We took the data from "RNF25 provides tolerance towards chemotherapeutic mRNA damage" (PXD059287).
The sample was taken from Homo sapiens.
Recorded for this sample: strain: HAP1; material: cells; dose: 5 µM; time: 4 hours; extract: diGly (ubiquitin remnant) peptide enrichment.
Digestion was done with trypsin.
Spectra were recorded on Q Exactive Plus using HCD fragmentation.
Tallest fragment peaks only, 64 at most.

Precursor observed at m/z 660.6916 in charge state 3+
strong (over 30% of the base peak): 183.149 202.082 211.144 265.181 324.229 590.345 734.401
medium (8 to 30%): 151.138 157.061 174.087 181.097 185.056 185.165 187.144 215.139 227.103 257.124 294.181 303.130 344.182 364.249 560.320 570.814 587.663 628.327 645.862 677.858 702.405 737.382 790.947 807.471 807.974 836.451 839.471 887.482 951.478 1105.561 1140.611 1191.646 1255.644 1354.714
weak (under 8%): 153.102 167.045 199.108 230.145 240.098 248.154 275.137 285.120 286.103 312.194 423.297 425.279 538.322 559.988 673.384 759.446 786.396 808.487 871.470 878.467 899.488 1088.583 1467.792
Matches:
- SNTPILVDGK[+4.0251]DVM[+15.9949]PEVNK[+4.0251] | 99%
PTMs: a SILAC label on K10, oxidation on M13 and a SILAC label on K18
Calculated monoisotopic mass: 1979.0485 Da
From protein: Glucose-6-phosphate isomerase (GPI, P06744)
Position in protein: 107-124
Neutral mass: 1979.053 Da
Identified fragments:
m/z 151.138: y1
m/z 174.087: a2
m/z 181.097: int. TP-H2O
m/z 183.149: int. PI-CO
m/z 185.056: b2-NH3
m/z 199.108: int. TP
m/z 202.082: b2
m/z 211.144: int. PI
m/z 227.103: int. PE
m/z 248.154: y2-NH3
m/z 265.181: y2
m/z 275.137: a3
m/z 285.120: b3-H2O
m/z 286.103: b3-NH3
m/z 294.181: int. TPI-H2O
m/z 303.130: b3
m/z 312.194: int. TPI
m/z 324.229: int. PIL
m/z 364.249: y3
m/z 423.297: int. PILV
m/z 425.279: int. TPIL
m/z 538.322: int. PILVD
m/z 570.814: y10++
m/z 590.345: y5
m/z 628.327: y11++
m/z 645.862: y12-CH4SO++
m/z 673.384: y6-CH4SO
m/z 677.858: y12++
m/z 702.405: y13-CH4SO++
m/z 734.401: y13++
m/z 737.382: y6
m/z 790.947: y14++
m/z 807.471: y15-CH4SO++
m/z 807.974: y15-CH4SO++ isotope
m/z 836.451: y7
m/z 839.471: y15++
m/z 887.482: y8-CH4SO
m/z 951.478: y8
m/z 1140.611: y10
m/z 1191.646: y11-CH4SO
m/z 1255.644: y11
m/z 1354.714: y12
m/z 1467.792: y13